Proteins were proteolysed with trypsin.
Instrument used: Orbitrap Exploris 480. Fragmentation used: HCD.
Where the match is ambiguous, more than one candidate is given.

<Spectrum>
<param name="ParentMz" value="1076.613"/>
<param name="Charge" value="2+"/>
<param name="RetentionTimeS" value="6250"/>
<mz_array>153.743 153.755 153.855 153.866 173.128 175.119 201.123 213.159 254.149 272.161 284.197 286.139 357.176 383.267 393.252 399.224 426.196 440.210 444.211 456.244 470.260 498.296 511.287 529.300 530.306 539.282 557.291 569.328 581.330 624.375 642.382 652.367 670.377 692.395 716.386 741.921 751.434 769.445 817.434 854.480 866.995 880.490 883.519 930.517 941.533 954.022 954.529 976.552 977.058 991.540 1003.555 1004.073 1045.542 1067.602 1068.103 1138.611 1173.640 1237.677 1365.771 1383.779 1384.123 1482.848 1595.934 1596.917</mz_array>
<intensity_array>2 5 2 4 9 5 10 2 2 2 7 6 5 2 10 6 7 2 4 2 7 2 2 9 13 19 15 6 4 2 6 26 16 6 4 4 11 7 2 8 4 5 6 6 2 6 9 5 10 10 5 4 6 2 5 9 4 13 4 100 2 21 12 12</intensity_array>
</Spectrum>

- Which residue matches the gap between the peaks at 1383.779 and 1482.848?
  Between the peaks lies a gap of 99.069, matching valine (V), for which the residue mass is 99.068.

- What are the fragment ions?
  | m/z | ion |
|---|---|
| 1383.779 | y11 |
| 652.367 | b7-H2O |
| 1482.848 | y12 |
| 539.282 | b6-H2O |
| 670.377 | b7 |
| 557.291 | b6 |
| 530.306 | y4 |
| 1595.934 | y13 |
| 751.434 | b8-H2O |
| 201.123 | b2 |
| 977.058 | y17^2+ isotope |
| 393.252 | y3 |
| 529.300 | a6 |
| 954.529 | b17^2+ isotope |
| 173.128 | a2 |
| 426.196 | b5-H2O |
| 284.197 | internal GLL |
| 769.445 | b8 |
| 399.224 | internal DGLL |
| 954.022 | b17^2+ |
| 642.382 | a7 |
| 930.517 | y7 |
| 883.519 | y15^2+ |
| 1045.542 | y8 |
| 692.395 | y11^2+ |
| 286.139 | internal VAD |
| 976.552 | y17^2+ |
| 880.490 | b16^2+ |
| 1003.555 | b18^2+ |
| 357.176 | internal ADGL |
| 1068.103 | precursor-NH3^2+ |
| 716.386 | y5 |
| 1173.640 | y9 |
| 444.211 | b5 |
| 1365.771 | y11-H2O |
| 741.921 | y12^2+ |
| 817.434 | y6 |
| 383.267 | internal GLLV |
| 213.159 | internal LV |
| 1067.602 | precursor-H2O^2+ |
| 272.161 | b3 |
| 254.149 | b3-H2O |

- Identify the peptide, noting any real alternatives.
  #1 TVADGLLVPLKDLTWHFVK 99%

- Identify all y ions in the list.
  y3, y4, y5, y6, y7, y8, y9, y11, y12, y13, y15 and y17.

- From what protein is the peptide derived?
  beta-hydroxyaspartate dehydratase (bhcB, A1B8Z2), residues 228 to 246.

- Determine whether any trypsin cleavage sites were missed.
  The sequence shows 1: after K11.

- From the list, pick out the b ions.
  b2, b3, b5, b6, b7, b8, b16, b17 and b18.